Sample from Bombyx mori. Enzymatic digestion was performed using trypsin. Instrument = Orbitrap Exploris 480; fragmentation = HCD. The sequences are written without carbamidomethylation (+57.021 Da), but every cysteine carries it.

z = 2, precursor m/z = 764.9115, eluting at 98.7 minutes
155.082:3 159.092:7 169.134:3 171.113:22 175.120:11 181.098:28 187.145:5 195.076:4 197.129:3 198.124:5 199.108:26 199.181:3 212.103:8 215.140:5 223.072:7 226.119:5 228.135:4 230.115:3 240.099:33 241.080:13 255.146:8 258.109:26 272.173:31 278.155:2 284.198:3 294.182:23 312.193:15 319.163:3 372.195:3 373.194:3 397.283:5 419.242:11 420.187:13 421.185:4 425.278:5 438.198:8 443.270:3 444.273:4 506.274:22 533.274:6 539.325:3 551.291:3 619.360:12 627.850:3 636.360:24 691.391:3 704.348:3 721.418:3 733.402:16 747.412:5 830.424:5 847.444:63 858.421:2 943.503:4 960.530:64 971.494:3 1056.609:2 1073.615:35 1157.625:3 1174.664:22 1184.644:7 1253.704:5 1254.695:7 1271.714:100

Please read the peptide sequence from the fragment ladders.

At charge 2+, a precursor m/z of 764.9115 gives a neutral mass of 1527.808 Da.

y ladder as read from the C-terminus, with water plus a proton (19.018) as the base:
y1 175.120: +156.102 = R
y2 272.173: +97.053 = P
y3 419.242: +147.069 = F
y4 506.274: +87.032 = S
y5 619.360: +113.086 = L/I
y6 733.402: +114.042 = N
y7 847.444: +114.042 = N
y8 960.530: +113.086 = L/I
y9 1073.615: +113.085 = L/I
y10 1174.664: +101.049 = T
y11 1271.714: +97.050 = P
Last y ion to MH+: 257.10 = possibly A + W, or C(+57.02) + P, or E + Q (order not shown)

The steps fix [gap 257.10]PTLLNNLSFPR, where a mass stands for residues that they leave open. Any L could be I.

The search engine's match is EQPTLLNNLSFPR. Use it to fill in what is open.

EQ weighs 257.101, for the gap of 257.10.
Whole peptide: calculated 1527.805 Da, measured 1527.808.

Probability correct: 99%
Peak identities:
PT-CO internal 171.11
y1 175.12
PT-H2O internal 181.10
TL-CO internal 187.15
TL-H2O internal 197.13
QP-CO internal 198.12
PT internal 199.11
TL internal 215.14
QP internal 226.12
LN internal 228.14
a2 230.12
b2-H2O 240.10
b2-NH3 241.08
y2-NH3 255.15
b2 258.11
y2 272.17
PTL-H2O internal 294.18
PTL internal 312.19
y3 419.24
PTLL internal 425.28
b4-H2O 438.20
y4 506.27
y5 619.36
y11-NH3 2+ 627.85
y11 2+ 636.36
y12-H2O 2+ 691.39
y6 733.40
y7-NH3 830.42
y7 847.44
y8-NH3 943.50
y8 960.53
y9 1073.62
y10-NH3 1157.63
y10 1174.66
y11-H2O 1253.70
y11-NH3 1254.70
y11 1271.71